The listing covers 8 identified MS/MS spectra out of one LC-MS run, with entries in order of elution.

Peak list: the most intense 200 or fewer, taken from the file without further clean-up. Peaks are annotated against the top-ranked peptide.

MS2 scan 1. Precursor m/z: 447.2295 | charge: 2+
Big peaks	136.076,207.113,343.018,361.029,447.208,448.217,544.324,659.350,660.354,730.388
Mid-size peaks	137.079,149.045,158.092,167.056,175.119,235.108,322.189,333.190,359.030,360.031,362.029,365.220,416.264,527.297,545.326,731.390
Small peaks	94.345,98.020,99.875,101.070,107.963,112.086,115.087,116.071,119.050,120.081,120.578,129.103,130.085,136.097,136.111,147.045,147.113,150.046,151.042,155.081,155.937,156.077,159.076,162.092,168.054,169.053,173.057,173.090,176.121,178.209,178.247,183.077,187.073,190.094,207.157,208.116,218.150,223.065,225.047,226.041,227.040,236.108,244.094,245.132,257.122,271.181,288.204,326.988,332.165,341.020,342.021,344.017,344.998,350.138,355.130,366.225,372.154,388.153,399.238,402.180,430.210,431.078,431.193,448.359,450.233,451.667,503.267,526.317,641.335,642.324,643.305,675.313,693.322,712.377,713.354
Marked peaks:
ion	m/z
imm Q	101.070
imm R-NH3	112.086
imm Y	136.076
imm Y isotope	137.079
y1-NH3+	158.092
AD-CO internal	159.076
y1+	175.119
y1+ isotope	176.121
AD internal	187.073
a2+	207.113
a2+ isotope	208.116
b2+	235.108
DQ internal	244.094
y2-NH3+	271.181
y2+	288.204
b3+	350.138
DQQ internal	372.154
y3-NH3+	399.238
y3+	416.264
y4-NH3+	527.297
y4+	544.324
y4+ isotope	545.326
y5-H2O+	641.335
y5-NH3+	642.324
y5+	659.350
y5+ isotope	660.354
y6-H2O+	712.377
y6-NH3+	713.354
y6+	730.388
y6+ isotope	731.390
Best match: YADQQLR (confident)
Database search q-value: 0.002
Neutral mass: 892.444 Da
Order not fixed by the main ion series: none

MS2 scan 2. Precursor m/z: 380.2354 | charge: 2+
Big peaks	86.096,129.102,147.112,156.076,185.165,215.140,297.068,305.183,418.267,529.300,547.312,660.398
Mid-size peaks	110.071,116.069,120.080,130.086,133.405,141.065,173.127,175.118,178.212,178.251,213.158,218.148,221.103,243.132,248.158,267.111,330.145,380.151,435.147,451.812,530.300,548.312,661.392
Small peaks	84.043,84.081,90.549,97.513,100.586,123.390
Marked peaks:
ion	m/z
imm E-H2O	84.043
imm K-NH3	84.081
imm L/I	86.096
y1-H2O+	129.102
y1-NH3+	130.086
y1+	147.112
a2+	185.165
b2+	213.158
y2+	248.158
y3+	305.183
y4+	418.267
y5-H2O+	529.300
y5-H2O+ isotope	530.300
y5+	547.312
y5+ isotope	548.312
y6+	660.398
Best match: VIELGTK (confident)
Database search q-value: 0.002
Neutral mass: 758.456 Da
Order not fixed by the main ion series: none

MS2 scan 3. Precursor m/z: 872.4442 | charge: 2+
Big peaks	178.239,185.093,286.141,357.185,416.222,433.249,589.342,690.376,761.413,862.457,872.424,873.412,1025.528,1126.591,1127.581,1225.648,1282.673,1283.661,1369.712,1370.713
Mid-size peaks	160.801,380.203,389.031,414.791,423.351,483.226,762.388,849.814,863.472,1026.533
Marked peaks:
ion	m/z
b2-H2O+	185.093
b3-H2O+	286.141
b4-H2O+	357.185
y4-NH3+	416.222
y4+	433.249
y6+	589.342
y7+	690.376
y8+	761.413
y16-H2O++	762.388
y9+	862.457
y10+	1025.528
y10+ isotope	1026.533
y11+	1126.591
y12+	1225.648
y13+	1282.673
y14+	1369.712
y14+ isotope	1370.713
Best match: TTTASGVTYTATGVQSAK (probable)
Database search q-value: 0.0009
Protein match: Uncharacterized protein (I4F81_005325, A0ACC3BYV8)
Residues: 30-47
Neutral mass: 1742.874 Da
Order not fixed by the main ion series: T1-A4, G13-V14, Q15-K18

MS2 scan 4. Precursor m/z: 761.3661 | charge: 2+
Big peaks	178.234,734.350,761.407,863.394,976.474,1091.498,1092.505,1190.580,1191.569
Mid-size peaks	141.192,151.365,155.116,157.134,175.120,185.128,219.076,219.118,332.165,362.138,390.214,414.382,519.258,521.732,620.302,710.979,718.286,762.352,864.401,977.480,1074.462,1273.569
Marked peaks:
ion	m/z
a2+	157.134
y1+	175.120
b2+	185.128
b3+	332.165
M(ox)VD internal	362.138
y3+	390.214
y4+	519.258
y5+	620.302
y6+	734.350
y7+	863.394
y7+ isotope	864.401
y8+	976.474
y8+ isotope	977.480
y9-NH3+	1074.462
y9+	1091.498
y9+ isotope	1092.505
y10+	1190.580
Best match: LAM(ox)VDLENTETNR (confident)
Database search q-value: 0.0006
Protein match: Uncharacterized protein (I4F81_005438, A0ACC3BYT9)
Residues: 94-106
Neutral mass: 1520.718 Da
Order not fixed by the main ion series: L1-A2, T11-N12

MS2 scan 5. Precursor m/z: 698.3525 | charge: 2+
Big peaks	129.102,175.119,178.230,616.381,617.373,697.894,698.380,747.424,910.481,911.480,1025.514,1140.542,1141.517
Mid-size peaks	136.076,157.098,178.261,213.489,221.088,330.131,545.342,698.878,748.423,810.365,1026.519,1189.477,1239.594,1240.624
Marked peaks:
ion	m/z
a2+	129.102
imm Y	136.076
b2+	157.098
y1+	175.119
VDD internal	330.131
y5+	545.342
y6+	616.381
y7+	747.424
y7+ isotope	748.423
y8+	910.481
y8+ isotope	911.480
y9+	1025.514
y9+ isotope	1026.519
y10+	1140.542
y11+	1239.594
Best match: GVVDDYMAASVIR (confident)
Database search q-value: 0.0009
Protein match: Uncharacterized protein (I4F81_004134, A0ACC3BUJ2)
Residues: 2-14
Neutral mass: 1394.690 Da
Order not fixed by the main ion series: G1-V2, A9-I12

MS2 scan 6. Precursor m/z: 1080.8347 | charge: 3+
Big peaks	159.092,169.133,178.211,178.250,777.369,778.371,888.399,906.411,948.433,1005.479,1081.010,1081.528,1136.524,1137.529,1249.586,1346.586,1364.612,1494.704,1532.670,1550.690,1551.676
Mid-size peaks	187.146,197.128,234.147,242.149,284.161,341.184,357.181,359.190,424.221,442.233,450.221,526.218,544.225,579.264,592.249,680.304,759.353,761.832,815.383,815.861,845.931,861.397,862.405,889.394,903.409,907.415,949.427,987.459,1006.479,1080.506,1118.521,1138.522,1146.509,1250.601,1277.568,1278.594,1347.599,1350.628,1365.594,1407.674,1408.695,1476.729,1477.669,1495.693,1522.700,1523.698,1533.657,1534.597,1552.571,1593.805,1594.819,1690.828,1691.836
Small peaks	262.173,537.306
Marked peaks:
ion	m/z
imm W	159.092
PV-CO internal	169.133
PV internal	197.128
y2+	234.147
b2+	242.149
PVS internal	284.161
PVSG internal	341.184
b3+	357.181
PVSGT internal	442.233
y4+	450.221
PTESE internal	544.225
y5+	579.264
y6+	680.304
y7-H2O+	759.353
y7+	777.369
y7+ isotope	778.371
b14-NH3++	815.861
y16++	845.931
b7+	861.397
b7+ isotope	862.405
y8-H2O+	888.399
y8+	906.411
y8+ isotope	907.415
b8+	948.433
y9-H2O+	987.459
y9+	1005.479
y9+ isotope	1006.479
b20++	1118.521
y10+	1136.524
y10+ isotope	1137.529
y10+ 2nd isotope	1138.522
b10+	1146.509
y11+	1249.586
y11+ isotope	1250.601
b11+	1277.568
b12-H2O+	1346.586
b12-H2O+ isotope	1347.599
y12+	1350.628
b12+	1364.612
y13+	1407.674
y14-NH3+	1477.669
y14+	1494.704
b13-H2O+	1532.670
b13+	1550.690
y15+	1593.805
y15+ isotope	1594.819
y16+	1690.828
y16+ isotope	1691.836
Best match: LQDYGFHSPTMSWPVSGTLMVEPTESESK (confident)
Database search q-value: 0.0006
Protein match: Uncharacterized protein (I4F81_010392, A0ACC3CCR9)
Residues: 880-908
Neutral mass: 3239.482 Da
Order not fixed by the main ion series: L1-Q2, Y4-H7, P9-T10, S26-E27, S28-K29

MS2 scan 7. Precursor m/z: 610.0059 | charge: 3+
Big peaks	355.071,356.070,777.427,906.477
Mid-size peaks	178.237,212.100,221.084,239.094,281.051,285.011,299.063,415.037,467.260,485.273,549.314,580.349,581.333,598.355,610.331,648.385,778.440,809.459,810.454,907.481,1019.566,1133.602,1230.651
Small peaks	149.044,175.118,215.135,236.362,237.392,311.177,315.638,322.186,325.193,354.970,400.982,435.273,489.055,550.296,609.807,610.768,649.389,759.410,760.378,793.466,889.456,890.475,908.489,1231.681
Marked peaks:
ion	m/z
y1+	175.118
y2+	322.186
y3+	435.273
b5-H2O+	467.260
b5+	485.273
y4+	549.314
b6-H2O+	580.349
b6-NH3+	581.333
b6+	598.355
y5+	648.385
y5+ isotope	649.389
y6-H2O+	759.410
y6+	777.427
b8+	809.459
y7-NH3+	889.456
y7+	906.477
y7+ isotope	907.481
y7+ 2nd isotope	908.489
y8+	1019.566
y9+	1133.602
y10+	1230.651
Best match: IGVNTLPNIEEVNIFR (confident)
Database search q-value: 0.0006
Protein match: Uncharacterized protein (I4F81_001902, A0ACC3BMX3)
Residues: 110-125
Neutral mass: 1826.996 Da
Order not fixed by the main ion series: I1-T5

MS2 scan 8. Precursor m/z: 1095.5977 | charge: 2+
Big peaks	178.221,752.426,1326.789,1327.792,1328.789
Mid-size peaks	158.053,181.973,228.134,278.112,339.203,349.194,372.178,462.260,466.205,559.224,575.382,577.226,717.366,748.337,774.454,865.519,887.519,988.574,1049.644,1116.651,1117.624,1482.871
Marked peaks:
ion	m/z
YN internal	278.112
PIGA internal	339.203
y3+	349.194
b5-H2O+	577.226
y7+	774.454
y9+	988.574
y11+	1116.651
y13+	1326.789
y13+ isotope	1327.792
y13+ 2nd isotope	1328.789
y15+	1482.871
Best match: ETYNSLGVPIGATIQAILAMK (probable)
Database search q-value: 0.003
Neutral mass: 2189.181 Da
Order not fixed by the main ion series: E1-L6, G7-V8, P9-I10, G11-A12, T13-I14, Q15-L18, A19-K21

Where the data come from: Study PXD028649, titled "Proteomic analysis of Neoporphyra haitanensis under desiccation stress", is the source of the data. The sample is from Pyropia haitanensis. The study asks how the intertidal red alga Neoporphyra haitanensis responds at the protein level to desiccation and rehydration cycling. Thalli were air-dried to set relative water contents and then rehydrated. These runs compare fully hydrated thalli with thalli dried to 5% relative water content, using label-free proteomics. Digestion protease: trypsin. The instrument in this experiment was Orbitrap Fusion Lumos; ions were fragmented by HCD.